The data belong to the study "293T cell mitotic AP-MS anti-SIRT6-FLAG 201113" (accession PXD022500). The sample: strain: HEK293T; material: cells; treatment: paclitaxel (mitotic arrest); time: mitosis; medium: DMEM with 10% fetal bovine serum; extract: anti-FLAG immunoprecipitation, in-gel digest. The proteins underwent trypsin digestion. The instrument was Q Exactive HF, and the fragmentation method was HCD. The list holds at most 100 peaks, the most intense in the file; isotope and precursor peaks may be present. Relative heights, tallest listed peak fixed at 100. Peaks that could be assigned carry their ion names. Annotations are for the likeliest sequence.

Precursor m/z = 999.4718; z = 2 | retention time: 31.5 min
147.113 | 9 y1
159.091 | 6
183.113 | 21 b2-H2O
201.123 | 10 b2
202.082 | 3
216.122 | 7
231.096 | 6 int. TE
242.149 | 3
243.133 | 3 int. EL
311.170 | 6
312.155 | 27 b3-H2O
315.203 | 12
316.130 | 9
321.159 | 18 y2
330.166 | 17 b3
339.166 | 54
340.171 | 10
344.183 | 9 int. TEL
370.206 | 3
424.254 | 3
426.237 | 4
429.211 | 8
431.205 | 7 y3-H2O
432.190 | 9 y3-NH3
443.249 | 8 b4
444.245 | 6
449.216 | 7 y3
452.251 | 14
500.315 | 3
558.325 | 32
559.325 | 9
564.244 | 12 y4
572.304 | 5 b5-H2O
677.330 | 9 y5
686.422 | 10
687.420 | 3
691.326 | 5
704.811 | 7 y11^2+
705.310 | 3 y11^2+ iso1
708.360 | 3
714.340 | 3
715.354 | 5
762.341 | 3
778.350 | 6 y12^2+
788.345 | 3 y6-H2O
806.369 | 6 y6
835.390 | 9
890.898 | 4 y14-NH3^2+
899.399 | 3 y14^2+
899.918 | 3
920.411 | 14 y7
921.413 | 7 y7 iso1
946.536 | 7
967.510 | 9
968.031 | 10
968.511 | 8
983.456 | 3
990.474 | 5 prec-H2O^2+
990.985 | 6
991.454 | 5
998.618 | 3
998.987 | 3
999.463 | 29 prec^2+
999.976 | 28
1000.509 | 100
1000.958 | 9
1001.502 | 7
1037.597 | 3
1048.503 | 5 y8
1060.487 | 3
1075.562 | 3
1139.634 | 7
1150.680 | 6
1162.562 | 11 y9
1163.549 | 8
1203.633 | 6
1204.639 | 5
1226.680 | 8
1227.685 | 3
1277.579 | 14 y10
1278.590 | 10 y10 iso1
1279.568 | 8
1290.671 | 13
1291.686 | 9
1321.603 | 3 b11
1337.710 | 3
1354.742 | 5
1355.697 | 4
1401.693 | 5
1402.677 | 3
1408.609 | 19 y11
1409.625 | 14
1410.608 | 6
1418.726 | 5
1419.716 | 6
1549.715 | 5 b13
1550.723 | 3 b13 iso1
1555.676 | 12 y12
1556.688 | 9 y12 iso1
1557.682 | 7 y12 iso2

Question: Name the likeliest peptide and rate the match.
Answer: VTELFMDNKNELDQC[+71.0371]K (90%)

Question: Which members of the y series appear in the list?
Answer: y1, y2, y3, y4, y5, y6, y7, y8, y9, y10, y11, y12 and y14.